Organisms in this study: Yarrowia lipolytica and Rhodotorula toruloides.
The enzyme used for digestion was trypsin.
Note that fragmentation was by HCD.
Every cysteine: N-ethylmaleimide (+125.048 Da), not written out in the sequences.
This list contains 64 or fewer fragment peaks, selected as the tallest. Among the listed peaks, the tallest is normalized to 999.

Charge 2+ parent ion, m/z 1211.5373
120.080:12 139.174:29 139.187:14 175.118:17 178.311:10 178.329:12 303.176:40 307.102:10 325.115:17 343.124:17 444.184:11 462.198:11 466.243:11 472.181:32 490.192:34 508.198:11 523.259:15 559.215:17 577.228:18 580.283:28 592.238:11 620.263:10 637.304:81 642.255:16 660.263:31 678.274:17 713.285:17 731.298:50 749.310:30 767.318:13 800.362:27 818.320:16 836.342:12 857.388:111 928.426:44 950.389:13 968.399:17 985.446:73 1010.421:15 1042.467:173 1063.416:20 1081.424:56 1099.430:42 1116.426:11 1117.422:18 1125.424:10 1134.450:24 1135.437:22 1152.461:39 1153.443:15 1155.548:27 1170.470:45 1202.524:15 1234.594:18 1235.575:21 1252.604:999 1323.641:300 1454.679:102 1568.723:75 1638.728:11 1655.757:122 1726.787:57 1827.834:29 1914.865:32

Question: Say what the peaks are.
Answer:
y14	1252.60
y15	1323.64
y12	1042.47
y18	1655.76
y9	857.39
y16	1454.68
y7	637.30
y17	1568.72
y11	985.45
y19	1726.79
b11-H2O	1081.42
b12	1170.47
y10	928.43
b11	1099.43
y3	303.18
b12-H2O	1152.46
b5-H2O	490.19
y21	1914.87
b8-H2O	749.31
y20	1827.83
y6	580.28
y13	1155.55
y8	800.36
y14-NH3	1235.58
b6-H2O	577.23
b10	968.40
y1	175.12
b4-H2O	343.12
b7-H2O	678.27
b12-NH3	1153.44
prec-H2O^2	1202.52
y5	523.26
b8	767.32
b10-H2O	950.39
b9-H2O	836.34
imm. F	120.08
b5	508.20
y4	466.24
y18-NH3	1638.73

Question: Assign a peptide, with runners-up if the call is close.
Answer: EGSSFSTASNMAPLGGAGYGGGYGAR
Estimated confidence: secure, 99%

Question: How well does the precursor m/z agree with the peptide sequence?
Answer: The mass error is -2.3 ppm, as the calculated m/z is 1211.5400.

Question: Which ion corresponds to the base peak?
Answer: Ion y14 is the peak at m/z 1252.604: the last 14 residues (PLGGAGYGGGYGAR), charge 1+.